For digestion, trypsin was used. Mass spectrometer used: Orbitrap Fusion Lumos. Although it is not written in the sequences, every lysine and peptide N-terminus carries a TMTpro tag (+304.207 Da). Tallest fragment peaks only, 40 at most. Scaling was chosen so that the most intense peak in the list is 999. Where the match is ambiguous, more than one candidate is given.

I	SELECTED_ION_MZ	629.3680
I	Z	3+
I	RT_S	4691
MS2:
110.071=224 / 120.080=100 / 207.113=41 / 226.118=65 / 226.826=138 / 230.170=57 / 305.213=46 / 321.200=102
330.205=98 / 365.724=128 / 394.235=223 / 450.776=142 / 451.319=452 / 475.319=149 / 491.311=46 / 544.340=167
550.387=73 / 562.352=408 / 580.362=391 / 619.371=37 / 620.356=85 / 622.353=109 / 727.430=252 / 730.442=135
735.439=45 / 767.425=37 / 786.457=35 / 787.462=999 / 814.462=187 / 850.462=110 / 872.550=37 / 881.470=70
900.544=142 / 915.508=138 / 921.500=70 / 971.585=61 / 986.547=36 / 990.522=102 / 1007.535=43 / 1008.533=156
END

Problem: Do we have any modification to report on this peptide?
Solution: Modifications to report: none.

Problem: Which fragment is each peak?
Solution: {"120.080": "immonium F", "226.118": "internal PAG", "305.213": "tag ion", "451.319": "y1", "475.319": "b2", "544.340": "b3-H2O", "562.352": "b3", "580.362": "y2", "727.430": "y3", "730.442": "b5", "787.462": "b6", "814.462": "y4", "872.550": "a7", "900.544": "b7", "915.508": "y5", "971.585": "b8", "986.547": "y6"}

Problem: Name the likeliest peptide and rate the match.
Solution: GISPAGLATSFEK (very high)

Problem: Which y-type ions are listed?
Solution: y1, y2, y3, y4, y5 and y6.